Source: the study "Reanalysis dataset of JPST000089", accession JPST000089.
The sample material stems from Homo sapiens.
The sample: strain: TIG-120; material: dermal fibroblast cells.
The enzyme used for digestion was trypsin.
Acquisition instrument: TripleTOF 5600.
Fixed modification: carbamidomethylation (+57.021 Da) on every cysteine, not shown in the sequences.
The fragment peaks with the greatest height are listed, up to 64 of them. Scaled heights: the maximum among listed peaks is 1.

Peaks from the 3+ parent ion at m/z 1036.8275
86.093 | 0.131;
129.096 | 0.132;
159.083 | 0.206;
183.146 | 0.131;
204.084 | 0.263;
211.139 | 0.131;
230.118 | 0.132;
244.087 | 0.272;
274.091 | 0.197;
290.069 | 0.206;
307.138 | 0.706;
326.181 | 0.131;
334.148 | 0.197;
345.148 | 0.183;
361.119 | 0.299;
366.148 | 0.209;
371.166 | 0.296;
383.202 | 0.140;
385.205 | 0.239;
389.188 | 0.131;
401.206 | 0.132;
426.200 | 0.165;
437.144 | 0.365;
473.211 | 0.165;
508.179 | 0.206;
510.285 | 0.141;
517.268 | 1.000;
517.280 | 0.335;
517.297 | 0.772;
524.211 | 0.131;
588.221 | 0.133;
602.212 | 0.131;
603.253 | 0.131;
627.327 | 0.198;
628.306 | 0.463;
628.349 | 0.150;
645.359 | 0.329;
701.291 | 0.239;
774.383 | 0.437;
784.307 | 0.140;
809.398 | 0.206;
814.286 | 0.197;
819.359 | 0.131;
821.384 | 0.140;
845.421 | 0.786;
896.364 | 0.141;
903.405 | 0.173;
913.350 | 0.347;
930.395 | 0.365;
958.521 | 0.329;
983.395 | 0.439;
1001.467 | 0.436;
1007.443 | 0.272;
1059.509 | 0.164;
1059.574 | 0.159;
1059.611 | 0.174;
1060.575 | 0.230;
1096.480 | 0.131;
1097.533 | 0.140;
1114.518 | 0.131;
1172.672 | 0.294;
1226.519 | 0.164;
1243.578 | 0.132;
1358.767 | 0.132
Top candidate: TQDQDENVALEACEFWLTLAEQPICK (confidence 90%)
Modifications: only the fixed ones
Precursor error: +12.6 ppm
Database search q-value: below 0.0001
Protein match: Transportin-1 (TNPO1, Q92973)
Location: 273-298
Species: Homo sapiens
Observed mass: 3107.461 Da
Fragment annotation: b2 230.118, y2 307.138, EAC internal 361.119, AEQP internal 426.200, y4 517.280, b5 588.221, y5-NH3 628.306, y6 774.383, y13-NH3²⁺ 809.398, b7-NH3 814.286, y7 845.421, b8-NH3 913.350, b8 930.395, y8 958.521, b9-H2O 983.395, b10-H2O 1096.480, b10 1114.518, b11-NH3 1226.519